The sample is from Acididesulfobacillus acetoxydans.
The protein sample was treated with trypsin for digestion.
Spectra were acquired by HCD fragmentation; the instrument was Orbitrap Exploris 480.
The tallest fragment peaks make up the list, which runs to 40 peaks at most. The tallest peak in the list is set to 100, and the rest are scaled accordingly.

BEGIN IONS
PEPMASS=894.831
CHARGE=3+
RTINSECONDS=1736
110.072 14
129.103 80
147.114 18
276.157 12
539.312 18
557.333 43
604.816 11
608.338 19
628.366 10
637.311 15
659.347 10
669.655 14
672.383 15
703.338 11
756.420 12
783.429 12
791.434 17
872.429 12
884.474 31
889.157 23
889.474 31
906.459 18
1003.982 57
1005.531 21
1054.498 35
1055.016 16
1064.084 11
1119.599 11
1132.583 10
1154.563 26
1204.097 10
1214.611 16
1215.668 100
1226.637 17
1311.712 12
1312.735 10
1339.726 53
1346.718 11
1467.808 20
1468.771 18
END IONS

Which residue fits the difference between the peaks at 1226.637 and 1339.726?
The gap amounts to 113.089; the matching residue is leucine or isoleucine (L/I) at residue mass 113.084.

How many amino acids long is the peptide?
The peptide has 24 residues.

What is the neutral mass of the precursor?
Taking the proton mass 1.00728 off the m/z and then multiplying by 3 gives 2681.471 Da.

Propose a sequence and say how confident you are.
AWQTLRQPGSTIKPLVDYAPALEK, probability 0.99

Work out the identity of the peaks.
* 129.103 = y1-H2O
* 147.114 = y1
* 276.157 = y2
* 557.333 = y5
* 604.816 = b11-H2O++
* 608.338 = y11++
* 628.366 = y6
* 659.347 = int PLVDYA
* 672.383 = y12++
* 756.420 = b6
* 791.434 = y7
* 884.474 = b7
* 889.157 = precursor-NH3+++
* 906.459 = y8
* 1005.531 = y9
* 1215.668 = y11
* 1226.637 = b11
* 1339.726 = b12
* 1467.808 = b13

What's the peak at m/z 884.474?
At m/z 884.474: b7, corresponding to the first 7 residues (AWQTLRQ), charge 1+.

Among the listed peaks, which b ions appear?
b6, b7, b11, b12 and b13.

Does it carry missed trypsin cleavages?
1 in total, after R6.

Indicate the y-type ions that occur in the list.
y1, y2, y5, y6, y7, y8, y9, y11 and y12.